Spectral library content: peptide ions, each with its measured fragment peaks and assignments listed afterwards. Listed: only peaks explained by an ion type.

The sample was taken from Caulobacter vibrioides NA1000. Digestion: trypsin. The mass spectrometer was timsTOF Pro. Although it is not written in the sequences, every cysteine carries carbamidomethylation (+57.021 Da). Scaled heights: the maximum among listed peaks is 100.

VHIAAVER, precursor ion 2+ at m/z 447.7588
209.139 (5) a2
223.153 (5) int HI-CO
237.131 (10) b2
251.152 (4) int HI
287.132 (3) y2-NH3
304.162 (3) y2
332.211 (1) b3-H2O
350.216 (8) b3
371.189 (1) int AAVE
386.199 (2) y3-NH3
389.219 (1) y7-H2O++
398.224 (9) y7++
474.263 (10) y4
492.299 (2) b5
528.282 (2) y5-NH3
545.304 (67) y5
658.386 (100) y6
795.444 (32) y7
Est. probability: 99%

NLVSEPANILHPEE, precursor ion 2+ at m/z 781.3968
299.203 (4) a3
310.174 (3) b3-NH3
327.201 (43) b3
374.155 (6) y3
396.224 (24) b4-H2O
414.232 (10) b4
510.260 (8) y9++
511.221 (7) y4
525.262 (22) b5-H2O
543.281 (4) b5
574.776 (4) y10++
624.301 (10) y5
646.368 (18) int PANILH
667.829 (14) y12++
693.349 (3) b7-H2O
724.375 (7) y13++
1019.514 (100) y9
1148.547 (6) y10
1235.589 (54) y11
Est. probability: 99%